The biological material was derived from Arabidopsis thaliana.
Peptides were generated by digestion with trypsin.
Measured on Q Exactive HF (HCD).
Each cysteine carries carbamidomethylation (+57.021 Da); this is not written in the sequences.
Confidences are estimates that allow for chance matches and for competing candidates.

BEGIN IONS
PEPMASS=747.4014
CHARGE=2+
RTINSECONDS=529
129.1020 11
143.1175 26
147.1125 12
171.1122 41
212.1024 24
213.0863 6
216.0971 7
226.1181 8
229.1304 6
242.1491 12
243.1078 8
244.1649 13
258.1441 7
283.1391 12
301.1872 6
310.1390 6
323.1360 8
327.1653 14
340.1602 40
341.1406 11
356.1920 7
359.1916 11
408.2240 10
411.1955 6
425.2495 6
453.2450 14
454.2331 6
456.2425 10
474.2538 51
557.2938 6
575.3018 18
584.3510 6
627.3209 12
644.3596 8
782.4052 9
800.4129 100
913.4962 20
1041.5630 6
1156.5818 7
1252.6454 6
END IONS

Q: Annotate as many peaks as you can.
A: 129.1020 is y1-H2O, 143.1175 is a2, 147.1125 is y1, 171.1122 is b2, 212.1024 is internal PN, 226.1181 is internal PQ, 242.1491 is b3, 243.1078 is internal NQ, 258.1441 is y2-H2O, 283.1391 is internal APN, 327.1653 is internal PQT, 340.1602 is internal PNQ, 356.1920 is internal NQL, 359.1916 is y3-H2O, 411.1955 is internal APNQ, 425.2495 is a5, 453.2450 is b5, 456.2425 is y4-H2O, 474.2538 is y4, 557.2938 is y5-H2O, 575.3018 is y5, 782.4052 is y7-H2O, 800.4129 is y7, 913.4962 is y8, 1041.5630 is y9, 1252.6454 is y11

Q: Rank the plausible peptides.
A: AVAPNQLPQTPTEK (prob. 99%)

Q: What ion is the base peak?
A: The ion y7 gives the peak at m/z 800.4129; it corresponds to the last 7 residues (PQTPTEK), charge 1+.

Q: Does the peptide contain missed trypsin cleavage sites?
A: The peptide contains none.

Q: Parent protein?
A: non-specific serine/threonine protein kinase (AT9943_LOCUS10940, A0A7G2EPX0), residues 188 to 201; number of other genes with the same peptide: 1.

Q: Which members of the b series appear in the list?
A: b2, b3 and b5.